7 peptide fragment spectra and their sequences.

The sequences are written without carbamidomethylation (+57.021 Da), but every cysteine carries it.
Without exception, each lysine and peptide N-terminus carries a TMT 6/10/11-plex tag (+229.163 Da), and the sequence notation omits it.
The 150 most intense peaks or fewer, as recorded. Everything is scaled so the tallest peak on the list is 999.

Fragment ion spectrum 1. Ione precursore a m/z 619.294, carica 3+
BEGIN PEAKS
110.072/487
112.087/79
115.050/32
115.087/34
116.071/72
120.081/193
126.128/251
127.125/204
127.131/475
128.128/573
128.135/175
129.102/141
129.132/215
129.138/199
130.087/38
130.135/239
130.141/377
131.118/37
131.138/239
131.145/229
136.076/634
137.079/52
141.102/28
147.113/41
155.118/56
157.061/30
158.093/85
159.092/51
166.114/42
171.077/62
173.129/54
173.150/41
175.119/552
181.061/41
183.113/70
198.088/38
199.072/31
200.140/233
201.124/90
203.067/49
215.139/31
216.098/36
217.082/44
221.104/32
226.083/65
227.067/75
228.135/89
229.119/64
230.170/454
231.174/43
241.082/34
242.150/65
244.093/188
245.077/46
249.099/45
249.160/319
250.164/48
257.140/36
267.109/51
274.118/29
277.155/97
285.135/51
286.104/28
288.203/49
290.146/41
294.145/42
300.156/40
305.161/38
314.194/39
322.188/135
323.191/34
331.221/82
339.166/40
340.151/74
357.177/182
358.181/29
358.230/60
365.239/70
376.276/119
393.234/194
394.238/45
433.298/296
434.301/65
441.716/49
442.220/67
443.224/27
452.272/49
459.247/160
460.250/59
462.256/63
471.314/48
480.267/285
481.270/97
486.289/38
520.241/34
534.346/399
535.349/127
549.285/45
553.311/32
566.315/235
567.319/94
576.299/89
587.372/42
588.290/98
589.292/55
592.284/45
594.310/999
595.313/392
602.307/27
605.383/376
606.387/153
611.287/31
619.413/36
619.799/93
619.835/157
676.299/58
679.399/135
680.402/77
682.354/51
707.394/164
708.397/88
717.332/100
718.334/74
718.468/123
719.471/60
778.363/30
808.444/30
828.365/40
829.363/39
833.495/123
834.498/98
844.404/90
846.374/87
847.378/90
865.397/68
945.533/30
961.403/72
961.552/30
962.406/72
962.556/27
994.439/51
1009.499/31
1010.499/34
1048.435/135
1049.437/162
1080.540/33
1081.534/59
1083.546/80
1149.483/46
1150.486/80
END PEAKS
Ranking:
#1 YSNITSDEEEHFR	0.99
Bonds covered: 12 of 12
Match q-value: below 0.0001
From protein: DNA replication licensing factor Mcm5 (Mcm5, Q9VGW6)
Taxon: Drosophila melanogaster
Order not shown by the fragments: none
Interpreted peaks: 594.310 [b(3)], 136.076 [imm. Y], 128.128 [tag reporter], 175.119 [y(1)], 110.072 [imm. H], 127.131 [tag reporter], 230.170 [tag ion], 595.313 [b(3) 13C], 130.141 [tag reporter], 480.267 [b(2)], 126.128 [tag reporter], 130.135 [tag reporter], 131.138 [tag reporter], 566.315 [a(3)], 200.140 [internal NI-CO], 131.145 [tag reporter], 129.132 [tag reporter], 127.125 [tag reporter], 129.138 [tag reporter], 393.234 [b(1)], 120.081 [imm. F], 128.135 [tag reporter], 707.394 [b(4)], 1049.437 [y(8) 13C], 459.247 [y(3)], 679.399 [a(4)], 1048.435 [y(8)], 322.188 [y(2)], 717.332 [y(5)], 588.290 [y(4)], 481.270 [b(2) 13C], 567.319 [a(3) 13C], 847.378 [y(6) 13C], 576.299 [b(3)-H2O], 228.135 [internal NI], 708.397 [b(4) 13C], 846.374 [y(6)], 158.093 [y(1)-NH3], 112.087 [imm. R-NH3], 680.402 [a(4) 13C], 227.067 [internal DE-H2O], 718.334 [y(5) 13C], 962.406 [y(7) 13C], 961.403 [y(7)], 365.239 [a(1)], 442.220 [y(3)-NH3], 462.256 [b(2)-H2O], 460.250 [y(3) 13C], 589.292 [y(4) 13C], 137.079 [imm. Y 13C], 285.135 [internal HF], 267.109 [internal EH], 452.272 [a(2)], 203.067 [internal SD], 1149.483 [y(9)], 245.077 [internal DE], 249.099 [internal EH-H2O], 394.238 [b(1) 13C], 217.082 [internal DE-CO], 231.174 [tag ion 13C], 828.365 [y(6)-H2O], 829.363 [y(6)-H2O 13C], 305.161 [y(2)-NH3], 257.140 [internal HF-CO], 323.191 [y(2) 13C], 1010.499 [b(7)], 215.139 [internal IT], 808.444 [b(5)], 443.224 [y(3)-NH3 13C]

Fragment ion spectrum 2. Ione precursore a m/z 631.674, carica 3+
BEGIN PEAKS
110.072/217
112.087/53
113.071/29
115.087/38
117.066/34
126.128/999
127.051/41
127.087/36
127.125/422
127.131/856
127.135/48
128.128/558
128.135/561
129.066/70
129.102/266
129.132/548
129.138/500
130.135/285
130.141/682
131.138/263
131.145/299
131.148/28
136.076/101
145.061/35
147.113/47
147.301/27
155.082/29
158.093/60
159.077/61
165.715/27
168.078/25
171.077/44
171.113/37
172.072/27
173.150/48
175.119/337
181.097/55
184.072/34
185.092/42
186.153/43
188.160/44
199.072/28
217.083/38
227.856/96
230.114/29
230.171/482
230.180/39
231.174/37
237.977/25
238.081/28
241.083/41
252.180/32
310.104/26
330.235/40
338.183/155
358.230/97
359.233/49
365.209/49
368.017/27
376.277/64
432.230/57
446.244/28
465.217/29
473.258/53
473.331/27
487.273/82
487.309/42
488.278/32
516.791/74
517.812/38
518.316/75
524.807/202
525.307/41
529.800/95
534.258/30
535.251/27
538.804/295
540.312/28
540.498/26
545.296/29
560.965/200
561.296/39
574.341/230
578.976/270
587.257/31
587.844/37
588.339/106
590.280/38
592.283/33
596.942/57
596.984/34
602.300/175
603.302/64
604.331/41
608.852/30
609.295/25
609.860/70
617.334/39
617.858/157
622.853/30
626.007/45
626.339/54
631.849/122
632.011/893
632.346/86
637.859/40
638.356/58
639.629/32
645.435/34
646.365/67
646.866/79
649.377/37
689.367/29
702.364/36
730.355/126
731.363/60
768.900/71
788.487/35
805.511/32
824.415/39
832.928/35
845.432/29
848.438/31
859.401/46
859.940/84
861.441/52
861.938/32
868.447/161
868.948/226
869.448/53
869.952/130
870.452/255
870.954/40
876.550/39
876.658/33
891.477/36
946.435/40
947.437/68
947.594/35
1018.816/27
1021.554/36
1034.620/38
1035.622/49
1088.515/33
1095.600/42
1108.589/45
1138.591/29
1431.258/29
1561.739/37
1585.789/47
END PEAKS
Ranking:
#1 QEDQESAATATKR	0.99
Bonds covered: 9 of 12
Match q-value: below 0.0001
Order not shown by the fragments: T9-K12
Interpreted peaks: 126.128 [tag reporter], 127.131 [tag reporter], 130.141 [tag reporter], 128.135 [tag reporter], 128.128 [tag reporter], 129.132 [tag reporter], 129.138 [tag reporter], 230.171 [tag ion], 127.125 [tag reporter], 175.119 [y(1)], 131.145 [tag reporter], 130.135 [tag reporter], 131.138 [tag reporter], 602.300 [b(3)], 730.355 [b(4)], 358.230 [b(1)], 487.273 [b(2)], 646.866 [y(10)++ 13C], 646.365 [y(10)++], 603.302 [b(3) 13C], 731.363 [b(4) 13C], 158.093 [y(1)-NH3], 112.087 [imm. R-NH3], 359.233 [b(1) 13C], 1035.622 [y(8) 13C], 127.135 [tag reporter], 859.401 [b(5)], 946.435 [b(6)], 330.235 [a(1)], 876.550 [y(6)], 517.812 [y(8)++], 1034.620 [y(8)], 231.174 [tag ion 13C], 702.364 [a(4)], 788.487 [y(5)-NH3], 947.594 [y(7)], 1088.515 [b(8)], 488.278 [b(2) 13C], 805.511 [y(5)], 131.148 [tag reporter]

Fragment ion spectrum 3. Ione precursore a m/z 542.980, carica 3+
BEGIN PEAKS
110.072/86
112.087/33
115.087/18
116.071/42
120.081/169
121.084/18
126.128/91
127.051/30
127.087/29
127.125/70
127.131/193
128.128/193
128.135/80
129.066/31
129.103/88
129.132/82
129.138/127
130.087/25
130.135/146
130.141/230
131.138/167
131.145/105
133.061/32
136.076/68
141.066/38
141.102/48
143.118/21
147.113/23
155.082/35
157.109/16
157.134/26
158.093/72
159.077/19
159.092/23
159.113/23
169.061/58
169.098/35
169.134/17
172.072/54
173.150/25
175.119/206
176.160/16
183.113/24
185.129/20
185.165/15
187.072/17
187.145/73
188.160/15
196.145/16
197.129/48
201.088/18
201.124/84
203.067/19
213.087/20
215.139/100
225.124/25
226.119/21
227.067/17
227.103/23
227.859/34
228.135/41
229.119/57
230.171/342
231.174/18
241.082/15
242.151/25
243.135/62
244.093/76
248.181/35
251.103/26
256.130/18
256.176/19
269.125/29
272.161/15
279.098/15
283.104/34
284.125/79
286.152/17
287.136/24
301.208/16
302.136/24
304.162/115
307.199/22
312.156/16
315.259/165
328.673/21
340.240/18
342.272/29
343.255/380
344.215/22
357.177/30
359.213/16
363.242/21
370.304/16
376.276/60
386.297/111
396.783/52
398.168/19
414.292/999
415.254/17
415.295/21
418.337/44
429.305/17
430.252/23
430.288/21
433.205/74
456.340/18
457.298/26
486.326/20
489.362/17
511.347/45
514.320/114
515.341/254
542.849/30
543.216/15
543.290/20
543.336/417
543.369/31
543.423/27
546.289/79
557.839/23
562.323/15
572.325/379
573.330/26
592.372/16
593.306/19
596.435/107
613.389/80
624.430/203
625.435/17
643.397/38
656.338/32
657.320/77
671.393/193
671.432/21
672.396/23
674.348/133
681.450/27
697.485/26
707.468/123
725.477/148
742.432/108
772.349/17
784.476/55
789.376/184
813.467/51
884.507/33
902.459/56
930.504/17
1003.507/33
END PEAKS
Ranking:
#1 LAPLTIDQLEER	0.99
Bonds covered: 11 of 11
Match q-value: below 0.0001
From protein: Large ribosomal subunit protein mL40 (mRpL40, Q9VGP7)
Taxon: Drosophila melanogaster
Order not shown by the fragments: none
Interpreted peaks: 414.292 [b(2)], 343.255 [b(1)], 230.171 [tag ion], 130.141 [tag reporter], 175.119 [y(1)], 624.430 [b(4)], 127.131 [tag reporter], 128.128 [tag reporter], 789.376 [y(6)], 131.138 [tag reporter], 315.259 [a(1)], 725.477 [b(5)], 130.135 [tag reporter], 674.348 [y(5)], 129.138 [tag reporter], 707.468 [b(5)-H2O], 304.162 [y(2)], 386.297 [a(2)], 596.435 [a(4)], 131.145 [tag reporter], 215.139 [internal LT], 126.128 [tag reporter], 201.124 [internal ID-CO], 129.132 [tag reporter], 128.135 [tag reporter], 546.289 [y(4)], 657.320 [y(5)-NH3], 244.093 [internal DQ], 433.205 [y(3)], 187.145 [internal LT-CO], 158.093 [y(1)-NH3], 127.125 [tag reporter], 243.135 [internal LE], 229.119 [internal ID], 902.459 [y(7)], 141.102 [internal AP-CO], 197.129 [internal LT-H2O], 511.347 [b(3)], 169.098 [internal AP], 1003.507 [y(8)], 112.087 [imm. R-NH3], 656.338 [y(5)-H2O], 357.177 [internal IDQ], 697.485 [a(5)], 242.151 [internal QL], 225.124 [internal LE-H2O], 287.136 [y(2)-NH3], 328.673 [y(5)-H2O++], 415.295 [b(2) 13C], 231.174 [tag ion 13C], 286.152 [y(2)-H2O], 625.435 [b(4) 13C], 772.349 [y(6)-NH3], 157.109 [y(1)-H2O]

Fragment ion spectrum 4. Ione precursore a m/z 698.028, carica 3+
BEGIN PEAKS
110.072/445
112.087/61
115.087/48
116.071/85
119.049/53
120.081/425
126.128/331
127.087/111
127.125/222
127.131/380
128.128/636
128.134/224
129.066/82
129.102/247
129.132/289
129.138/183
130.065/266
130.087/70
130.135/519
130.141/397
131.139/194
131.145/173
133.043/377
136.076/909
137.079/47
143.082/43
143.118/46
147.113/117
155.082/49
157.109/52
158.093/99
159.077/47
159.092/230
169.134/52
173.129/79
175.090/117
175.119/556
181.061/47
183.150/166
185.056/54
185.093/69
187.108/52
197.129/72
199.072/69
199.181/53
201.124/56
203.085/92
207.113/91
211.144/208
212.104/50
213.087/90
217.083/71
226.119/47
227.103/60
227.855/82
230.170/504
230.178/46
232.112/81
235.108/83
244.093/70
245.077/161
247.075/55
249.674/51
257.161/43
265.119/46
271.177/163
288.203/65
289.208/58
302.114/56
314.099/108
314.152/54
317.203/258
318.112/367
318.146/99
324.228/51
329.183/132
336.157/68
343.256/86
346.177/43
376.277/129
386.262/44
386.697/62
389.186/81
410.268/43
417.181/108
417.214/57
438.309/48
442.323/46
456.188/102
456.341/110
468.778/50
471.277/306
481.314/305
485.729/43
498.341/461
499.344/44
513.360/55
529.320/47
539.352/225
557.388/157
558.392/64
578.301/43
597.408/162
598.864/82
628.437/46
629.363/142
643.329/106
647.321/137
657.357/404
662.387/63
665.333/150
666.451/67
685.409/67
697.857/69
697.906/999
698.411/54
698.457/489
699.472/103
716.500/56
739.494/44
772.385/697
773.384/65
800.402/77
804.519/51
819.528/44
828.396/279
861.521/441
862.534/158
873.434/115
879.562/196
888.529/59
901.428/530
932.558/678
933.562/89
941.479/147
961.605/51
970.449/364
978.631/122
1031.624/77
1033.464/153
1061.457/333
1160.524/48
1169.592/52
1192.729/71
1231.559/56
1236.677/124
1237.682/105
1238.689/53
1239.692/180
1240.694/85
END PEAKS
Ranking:
#1 SPGWDECVAYTVPLIR	0.99
Bonds covered: 12 of 15
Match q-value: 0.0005
From protein: Protein NipSnap (Nipsnap, Q9VXK0)
Taxon: Drosophila melanogaster
Order not shown by the fragments: P2-G3, Y10-T11, P13-L14
Interpreted peaks: 136.076 [imm. Y], 772.385 [b(5)], 932.558 [y(8)], 128.128 [tag reporter], 175.119 [y(1)], 901.428 [b(6)], 130.135 [tag reporter], 230.170 [tag ion], 498.341 [y(4)], 861.521 [y(7)], 657.357 [b(4)], 130.141 [tag reporter], 127.131 [tag reporter], 133.043 [imm. C(cam)], 1061.457 [b(7)], 126.128 [tag reporter], 471.277 [b(3)], 481.314 [y(4)-NH3], 129.132 [tag reporter], 317.203 [b(1)], 159.092 [imm. W], 128.134 [tag reporter], 127.125 [tag reporter], 211.144 [internal PL], 131.139 [tag reporter], 129.138 [tag reporter], 131.145 [tag reporter], 183.150 [internal PL-CO], 271.177 [y(2)-NH3], 597.408 [y(5)], 245.077 [internal DE], 1033.464 [a(7)], 629.363 [a(4)], 873.434 [a(6)], 127.087 [internal PG-CO], 456.188 [internal PGWD], 158.093 [y(1)-NH3], 318.146 [internal AYT-H2O], 207.113 [internal AY-CO], 933.562 [y(8) 13C], 235.108 [internal AY], 173.129 [internal TV-CO], 1031.624 [y(9)], 197.129 [internal VP], 217.083 [internal DE-CO], 336.157 [internal AYT], 288.203 [y(2)], 773.384 [b(5) 13C], 112.087 [imm. R-NH3], 302.114 [internal WD], 1231.559 [b(9)], 201.124 [internal TV], 157.109 [y(1)-H2O], 169.134 [internal VP-CO], 249.674 [y(4)++], 324.228 [internal PLI], 155.082 [internal PG], 1160.524 [b(8)], 137.079 [imm. Y 13C], 265.119 [internal YT], 499.344 [y(4) 13C], 386.262 [a(2)]

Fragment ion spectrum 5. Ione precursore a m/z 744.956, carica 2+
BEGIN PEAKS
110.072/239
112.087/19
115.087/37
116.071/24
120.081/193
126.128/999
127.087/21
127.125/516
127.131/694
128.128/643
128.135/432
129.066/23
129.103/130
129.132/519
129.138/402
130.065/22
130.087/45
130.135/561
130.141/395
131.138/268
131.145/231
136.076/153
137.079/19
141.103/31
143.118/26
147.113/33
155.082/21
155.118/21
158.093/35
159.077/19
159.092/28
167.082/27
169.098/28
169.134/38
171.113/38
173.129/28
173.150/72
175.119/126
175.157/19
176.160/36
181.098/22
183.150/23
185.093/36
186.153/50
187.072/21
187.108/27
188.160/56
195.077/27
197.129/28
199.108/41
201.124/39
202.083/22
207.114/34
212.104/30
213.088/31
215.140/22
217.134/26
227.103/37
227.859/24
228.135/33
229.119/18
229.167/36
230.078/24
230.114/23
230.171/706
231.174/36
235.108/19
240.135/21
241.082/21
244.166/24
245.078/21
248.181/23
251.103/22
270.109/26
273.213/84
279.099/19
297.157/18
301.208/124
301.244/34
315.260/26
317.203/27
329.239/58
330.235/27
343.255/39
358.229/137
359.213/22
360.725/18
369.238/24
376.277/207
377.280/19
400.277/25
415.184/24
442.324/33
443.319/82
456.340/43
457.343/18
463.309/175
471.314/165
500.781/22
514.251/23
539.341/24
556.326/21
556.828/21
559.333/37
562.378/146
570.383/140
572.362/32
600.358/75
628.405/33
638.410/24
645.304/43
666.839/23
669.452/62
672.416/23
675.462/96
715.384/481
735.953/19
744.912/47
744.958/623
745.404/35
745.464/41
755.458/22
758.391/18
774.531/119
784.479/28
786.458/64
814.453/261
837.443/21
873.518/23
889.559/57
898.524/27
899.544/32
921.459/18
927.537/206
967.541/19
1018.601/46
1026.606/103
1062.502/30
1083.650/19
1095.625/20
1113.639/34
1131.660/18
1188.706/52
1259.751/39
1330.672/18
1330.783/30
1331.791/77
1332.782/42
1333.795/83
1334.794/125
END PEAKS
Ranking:
#1 AGIEDVIVSK	0.99
Bonds covered: 9 of 9
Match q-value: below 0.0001
From protein: Protein crooked neck (crn, P17886)
Taxon: Drosophila melanogaster
Order not shown by the fragments: none
Interpreted peaks: 126.128 [tag reporter], 230.171 [tag ion], 127.131 [tag reporter], 128.128 [tag reporter], 744.958 [parent++], 130.135 [tag reporter], 129.132 [tag reporter], 127.125 [tag reporter], 715.384 [b(5)], 128.135 [tag reporter], 129.138 [tag reporter], 130.141 [tag reporter], 131.138 [tag reporter], 814.453 [b(6)], 131.145 [tag reporter], 376.277 [y(1)], 927.537 [b(7)], 463.309 [y(2)], 471.314 [b(3)], 562.378 [y(3)], 358.229 [b(2)], 301.208 [b(1)], 774.531 [y(5)], 1026.606 [b(8)], 675.462 [y(4)], 273.213 [a(1)], 443.319 [a(3)], 600.358 [b(4)], 786.458 [a(6)], 889.559 [y(6)], 1188.706 [y(9)], 1018.601 [y(7)], 745.464 [parent++ 13C], 231.174 [tag ion 13C], 1113.639 [b(9)], 899.544 [a(7)], 572.362 [a(4)], 330.235 [a(2)], 415.184 [internal GIED], 1095.625 [b(9)-H2O], 377.280 [y(1) 13C], 735.953 [parent-H2O++]

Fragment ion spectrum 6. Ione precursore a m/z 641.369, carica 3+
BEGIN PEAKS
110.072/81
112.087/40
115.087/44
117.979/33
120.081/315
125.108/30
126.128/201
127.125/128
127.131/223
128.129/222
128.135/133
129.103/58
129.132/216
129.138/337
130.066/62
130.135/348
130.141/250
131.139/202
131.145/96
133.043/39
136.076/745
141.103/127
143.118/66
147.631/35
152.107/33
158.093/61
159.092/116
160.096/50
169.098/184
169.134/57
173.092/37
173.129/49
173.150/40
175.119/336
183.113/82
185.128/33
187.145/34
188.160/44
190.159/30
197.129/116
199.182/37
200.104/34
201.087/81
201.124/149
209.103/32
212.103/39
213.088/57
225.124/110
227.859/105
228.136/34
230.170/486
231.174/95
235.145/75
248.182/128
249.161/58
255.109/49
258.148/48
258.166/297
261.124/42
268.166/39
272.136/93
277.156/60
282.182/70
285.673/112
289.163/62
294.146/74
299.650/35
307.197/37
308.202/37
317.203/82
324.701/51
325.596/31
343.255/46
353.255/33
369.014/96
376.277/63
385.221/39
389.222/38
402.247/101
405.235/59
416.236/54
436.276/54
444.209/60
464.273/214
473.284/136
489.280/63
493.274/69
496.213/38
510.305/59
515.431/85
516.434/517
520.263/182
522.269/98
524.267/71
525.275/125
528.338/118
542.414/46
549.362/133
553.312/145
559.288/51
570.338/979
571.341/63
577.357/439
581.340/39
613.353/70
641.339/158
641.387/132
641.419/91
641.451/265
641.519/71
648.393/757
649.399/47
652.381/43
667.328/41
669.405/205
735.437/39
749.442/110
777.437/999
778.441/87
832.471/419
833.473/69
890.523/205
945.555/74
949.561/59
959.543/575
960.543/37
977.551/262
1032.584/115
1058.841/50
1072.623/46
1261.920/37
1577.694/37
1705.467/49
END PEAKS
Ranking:
#1 SFLAELSIYVPALNR	0.99
Bonds covered: 14 of 14
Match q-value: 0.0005
From protein: Dosage compensation regulator mle (mle, P24785)
Taxon: Drosophila melanogaster
Order not shown by the fragments: none
Interpreted peaks: 777.437 [b(5)], 570.338 [y(5)], 648.393 [b(4)], 136.076 [imm. Y], 959.543 [b(7)-H2O], 230.170 [tag ion], 577.357 [b(3)], 832.471 [y(7)], 130.135 [tag reporter], 129.138 [tag reporter], 175.119 [y(1)], 120.081 [imm. F], 977.551 [b(7)], 130.141 [tag reporter], 127.131 [tag reporter], 128.129 [tag reporter], 129.132 [tag reporter], 464.273 [b(2)], 669.405 [y(6)], 890.523 [b(6)], 131.139 [tag reporter], 126.128 [tag reporter], 169.098 [internal PA], 201.124 [internal LS], 553.312 [y(5)-NH3], 473.284 [y(4)], 128.135 [tag reporter], 549.362 [a(3)], 127.125 [tag reporter], 141.103 [internal PA-CO], 197.129 [internal VP], 1032.584 [y(9)], 285.673 [y(5)++], 749.442 [a(5)], 402.247 [y(3)], 131.145 [tag reporter], 231.174 [tag ion 13C], 272.136 [y(2)-NH3], 778.441 [b(5) 13C], 183.113 [internal LS-H2O], 317.203 [b(1)], 201.087 [internal AE], 945.555 [y(8)], 282.182 [internal PAL], 833.473 [y(7) 13C], 571.341 [y(5) 13C], 289.163 [y(2)], 158.093 [y(1)-NH3], 277.156 [y(5)-NH3++], 949.561 [a(7)], 169.134 [internal VP-CO], 436.276 [a(2)], 173.129 [internal LS-CO], 649.399 [b(4) 13C], 1072.623 [b(8)-H2O], 652.381 [y(6)-NH3], 112.087 [imm. R-NH3], 268.166 [internal VPA], 385.221 [y(3)-NH3], 173.092 [internal AE-CO], 960.543 [b(7)-H2O 13C], 228.136 [internal LN], 185.128 [internal LA]

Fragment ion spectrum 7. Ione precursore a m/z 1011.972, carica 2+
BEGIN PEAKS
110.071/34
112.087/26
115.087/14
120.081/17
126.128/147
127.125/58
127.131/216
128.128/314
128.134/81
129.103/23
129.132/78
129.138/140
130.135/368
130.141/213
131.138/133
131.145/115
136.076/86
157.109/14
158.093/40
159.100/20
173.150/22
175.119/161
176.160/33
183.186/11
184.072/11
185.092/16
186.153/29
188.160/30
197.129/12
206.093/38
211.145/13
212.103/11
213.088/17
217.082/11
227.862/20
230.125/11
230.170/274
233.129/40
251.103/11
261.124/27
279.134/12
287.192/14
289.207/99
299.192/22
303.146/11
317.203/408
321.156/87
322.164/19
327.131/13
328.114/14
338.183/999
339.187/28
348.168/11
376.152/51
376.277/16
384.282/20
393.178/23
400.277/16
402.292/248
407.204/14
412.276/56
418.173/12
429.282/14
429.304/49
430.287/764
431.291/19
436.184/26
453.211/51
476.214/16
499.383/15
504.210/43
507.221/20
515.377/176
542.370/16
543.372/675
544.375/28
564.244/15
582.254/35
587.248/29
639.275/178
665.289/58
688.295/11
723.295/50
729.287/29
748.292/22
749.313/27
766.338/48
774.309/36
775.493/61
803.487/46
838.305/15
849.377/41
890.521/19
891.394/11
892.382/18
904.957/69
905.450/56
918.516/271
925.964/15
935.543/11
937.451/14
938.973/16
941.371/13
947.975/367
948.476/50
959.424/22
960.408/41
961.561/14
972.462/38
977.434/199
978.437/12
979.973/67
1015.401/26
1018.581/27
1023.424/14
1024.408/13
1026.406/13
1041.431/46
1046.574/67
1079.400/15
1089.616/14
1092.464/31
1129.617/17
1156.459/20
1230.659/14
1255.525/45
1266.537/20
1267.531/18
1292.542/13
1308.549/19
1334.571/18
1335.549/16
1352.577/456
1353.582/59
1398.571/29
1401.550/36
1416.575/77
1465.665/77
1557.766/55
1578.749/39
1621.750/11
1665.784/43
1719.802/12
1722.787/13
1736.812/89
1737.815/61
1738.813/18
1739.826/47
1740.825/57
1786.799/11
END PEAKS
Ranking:
#1 SLLPYDQM[Oxidation]TM[Oxidation]EDYR	0.99
Bonds covered: 11 of 13
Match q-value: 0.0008
From protein: ATP synthase subunit d, mitochondrial (ATPsynD, Q24251)
Taxon: Drosophila melanogaster
Order not shown by the fragments: P4-Y5, M8-T9
Interpreted peaks: 338.183 [y(2)], 430.287 [b(2)], 543.372 [b(3)], 317.203 [b(1)], 130.135 [tag reporter], 128.128 [tag reporter], 230.170 [tag ion], 918.516 [b(6)], 402.292 [a(2)], 127.131 [tag reporter], 130.141 [tag reporter], 515.377 [a(3)], 175.119 [y(1)], 126.128 [tag reporter], 129.138 [tag reporter], 131.138 [tag reporter], 131.145 [tag reporter], 289.207 [a(1)], 321.156 [y(2)-NH3], 136.076 [imm. Y], 128.134 [tag reporter], 129.132 [tag reporter], 1416.575 [y(11)-CH4SO], 979.973 [parent-CH4SO++], 1046.574 [b(7)], 775.493 [a(5)], 665.289 [y(5)-CH4SO], 127.125 [tag reporter], 412.276 [b(2)-H2O], 376.152 [internal PYD], 453.211 [y(3)], 766.338 [y(6)-CH4SO], 803.487 [b(5)], 1041.431 [y(8)-CH4SO], 504.210 [internal PYDQ], 158.093 [y(1)-NH3], 233.129 [internal PY-CO], 582.254 [y(4)], 729.287 [y(5)], 339.187 [y(2) 13C], 544.375 [b(3) 13C], 1018.581 [a(7)], 261.124 [internal PY], 112.087 [imm. R-NH3], 436.184 [y(3)-NH3], 1156.459 [y(9)-CH4SO], 890.521 [a(6)], 431.291 [b(2) 13C], 1129.617 [b(8)-CH4SO], 564.244 [y(4)-H2O], 157.109 [y(1)-H2O], 1230.659 [b(9)-CH4SO], 211.145 [internal LP]

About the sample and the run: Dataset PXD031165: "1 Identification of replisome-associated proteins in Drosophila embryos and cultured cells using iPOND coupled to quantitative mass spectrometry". Biological source: Drosophila melanogaster. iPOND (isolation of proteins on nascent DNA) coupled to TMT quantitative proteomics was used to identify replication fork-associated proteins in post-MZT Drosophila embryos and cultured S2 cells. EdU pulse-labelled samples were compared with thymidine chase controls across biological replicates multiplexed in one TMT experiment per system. Sample details: extract: iPOND streptavidin pull-down of EdU-labelled nascent chromatin; multiplexed conditions: EdU pulse and thymidine chase replicates. Enzymatic digestion was performed using trypsin. Frag. method: HCD.